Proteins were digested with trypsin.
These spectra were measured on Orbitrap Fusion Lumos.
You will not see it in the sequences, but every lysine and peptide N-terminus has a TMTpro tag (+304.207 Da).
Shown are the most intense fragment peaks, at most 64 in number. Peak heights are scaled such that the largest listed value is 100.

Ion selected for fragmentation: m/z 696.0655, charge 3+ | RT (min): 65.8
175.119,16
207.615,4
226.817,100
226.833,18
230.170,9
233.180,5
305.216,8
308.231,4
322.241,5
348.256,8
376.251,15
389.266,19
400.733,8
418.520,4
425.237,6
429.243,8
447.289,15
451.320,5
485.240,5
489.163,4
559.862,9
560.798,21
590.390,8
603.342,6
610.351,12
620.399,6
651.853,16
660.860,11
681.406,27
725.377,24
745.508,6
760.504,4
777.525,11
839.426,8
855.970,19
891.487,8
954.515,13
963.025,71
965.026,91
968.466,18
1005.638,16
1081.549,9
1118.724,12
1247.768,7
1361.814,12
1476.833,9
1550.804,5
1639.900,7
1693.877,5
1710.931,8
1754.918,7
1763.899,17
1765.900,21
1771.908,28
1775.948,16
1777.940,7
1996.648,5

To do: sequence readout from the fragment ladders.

Precursor m/z = 696.0655, charge = 3+, neutral mass = 2085.175 Da.

y-ion series, C-terminus onward, starting at 19.018 (water plus a proton):
y1 175.119: +156.101 = R
y ion 777.525: +602.406 = residues not identified by this step
y ion 1005.638: +228.113 = perhaps D + L/I, or E + V, or M + P (order unknown)
y ion 1118.724: +113.086 = L/I
y ion 1247.768: +129.044 = E
y ion 1361.814: +114.046 = N
y ion 1476.833: +115.019 = D
y ion 1639.900: +163.067 = Y
y ion 1710.931: +71.031 = A
Intact peptide (MH+) less the final y ion: 375.25 = A with the terminal +304.21

b series | from N-terminus | start H+ (1.007):
b1 376.251: +375.244 = A with the terminal +304.21
b2 447.289: +71.038 = A
b3 610.351: +163.062 = Y
b4 725.377: +115.026 = D
b5 839.426: +114.049 = N
b6 968.466: +129.040 = E
b7 1081.549: +113.083 = L/I

What the steps support is AAYDNEL<228.113><602.406>R; they leave the rest open. Leu and Ile weigh the same, so both are written L.

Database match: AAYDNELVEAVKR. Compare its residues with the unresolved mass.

VE accounts for the 228.113 gap (calc. 228.111).
AVK[TMTpro] accounts for the 602.406 gap (calc. 602.408).
The peptide's calculated mass is 2085.172 Da.

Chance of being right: 99%
Fragment ions: y1 175.119, y4 777.525, y4++ 389.266, y6 1005.638, y7 1118.724, y7++ 559.862, y8 1247.768, y9 1361.814, y9++ 681.406, y10 1476.833, y11 1639.900, y12 1710.931, y12++ 855.970, b1 376.251, b2 447.289, b3 610.351, b4 725.377, b5 839.426, b6 968.466, b7 1081.549, y2-NH3 590.390, y4-NH3 760.504, a1 348.256, tag ion 305.216